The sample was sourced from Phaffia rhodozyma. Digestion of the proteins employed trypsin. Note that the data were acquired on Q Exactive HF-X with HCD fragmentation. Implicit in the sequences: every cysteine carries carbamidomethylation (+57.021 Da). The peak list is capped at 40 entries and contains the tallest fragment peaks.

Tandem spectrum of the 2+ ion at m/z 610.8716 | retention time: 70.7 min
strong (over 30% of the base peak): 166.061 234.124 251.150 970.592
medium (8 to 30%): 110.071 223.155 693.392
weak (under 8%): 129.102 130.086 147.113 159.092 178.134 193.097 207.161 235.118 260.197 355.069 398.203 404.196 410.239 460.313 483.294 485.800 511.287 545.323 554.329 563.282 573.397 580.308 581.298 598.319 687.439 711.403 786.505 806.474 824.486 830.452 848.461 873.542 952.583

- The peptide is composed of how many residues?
  11 residues.

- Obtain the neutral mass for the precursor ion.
  Neutral mass: 1219.729 Da; formula: (m/z − 1.00728) × 2.

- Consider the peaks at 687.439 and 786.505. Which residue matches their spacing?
  Peak-to-peak difference 99.066; matches valine (V), residue mass 99.068.

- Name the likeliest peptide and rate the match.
  LHPSVNLSILK
Confidence: 99%
Next best: none found

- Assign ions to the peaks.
  147.11 (y1), 260.20 (y2), 460.31 (y4), 573.40 (y5), 687.44 (y6), 786.51 (y7), 873.54 (y8), 970.59 (y9), 485.80 (y9 2+), 554.33 (y10 2+), 251.15 (b2), 848.46 (b8), 129.10 (y1-H2O), 130.09 (y1-NH3), 952.58 (y9-H2O), 545.32 (y10-H2O 2+), 830.45 (b8-H2O), 223.16 (a2), 235.12 (int. HP), 398.20 (int. PSVN), 511.29 (int. PSVNL), 598.32 (int. PSVNLS), 110.07 (imm. H)

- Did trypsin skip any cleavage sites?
  Count: 0.

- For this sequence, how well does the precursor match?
  The error is -0.2 ppm, given a calculated m/z of 610.8717.

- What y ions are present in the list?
  y1, y2, y4, y5, y6, y7, y8, y9 and y10.

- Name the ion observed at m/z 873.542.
  The ion observed at m/z 873.542 is y8. It represents the last 8 residues (SVNLSILK), charge 1+.